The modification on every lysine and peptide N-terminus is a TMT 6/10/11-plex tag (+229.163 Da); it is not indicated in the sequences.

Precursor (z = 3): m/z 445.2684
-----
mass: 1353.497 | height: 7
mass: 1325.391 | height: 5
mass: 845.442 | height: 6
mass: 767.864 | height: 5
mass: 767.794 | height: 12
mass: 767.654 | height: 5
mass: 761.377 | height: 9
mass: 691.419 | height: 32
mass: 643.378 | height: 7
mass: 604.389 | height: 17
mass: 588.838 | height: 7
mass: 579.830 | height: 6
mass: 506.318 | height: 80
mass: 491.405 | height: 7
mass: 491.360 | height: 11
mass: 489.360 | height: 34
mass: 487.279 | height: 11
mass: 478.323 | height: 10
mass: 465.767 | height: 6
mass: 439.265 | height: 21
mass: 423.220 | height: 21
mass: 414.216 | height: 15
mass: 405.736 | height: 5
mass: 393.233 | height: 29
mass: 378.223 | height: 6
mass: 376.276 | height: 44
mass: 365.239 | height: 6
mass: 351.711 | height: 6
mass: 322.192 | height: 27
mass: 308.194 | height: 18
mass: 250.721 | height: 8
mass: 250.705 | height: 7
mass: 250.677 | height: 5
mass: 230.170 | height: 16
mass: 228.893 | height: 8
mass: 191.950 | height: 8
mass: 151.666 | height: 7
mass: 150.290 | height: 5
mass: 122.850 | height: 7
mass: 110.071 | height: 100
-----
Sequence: YLHSDIK
How sure: 99%
Modifications: only the fixed ones
Elemental formula: C56[13C]8H102N12[15N]2O16
Calculated monoisotopic mass: 1332.7807 Da
Mass error: +2.0 ppm
Bonds covered: 6 of 6
From protein: UvrABC system protein B (uvrB, A0AAX0K4U5)
Location: 481-487
Organism: Lacticaseibacillus rhamnosus
Interpreted peaks: {"imm(H)": 110.071, "tag ion": 230.170, "b_3++": 322.192, "a_1+": 365.239, "y_1+": 376.276, "b_1+": 393.233, "y_5-H2O++": 405.736, "b_5-H2O++": 414.216, "b_5++": 423.220, "parent-H2O+++": 439.265, "a_2+": 478.323, "y_2+": 489.360, "b_2+": 506.318, "y_3+": 604.389, "b_3+": 643.378, "y_4+": 691.419, "b_5+": 845.442}

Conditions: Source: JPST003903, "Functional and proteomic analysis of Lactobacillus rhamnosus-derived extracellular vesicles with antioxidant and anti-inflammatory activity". Organism(s): Lacticaseibacillus rhamnosus. Proteins were digested with trypsin. MS/MS fragmentation: HCD.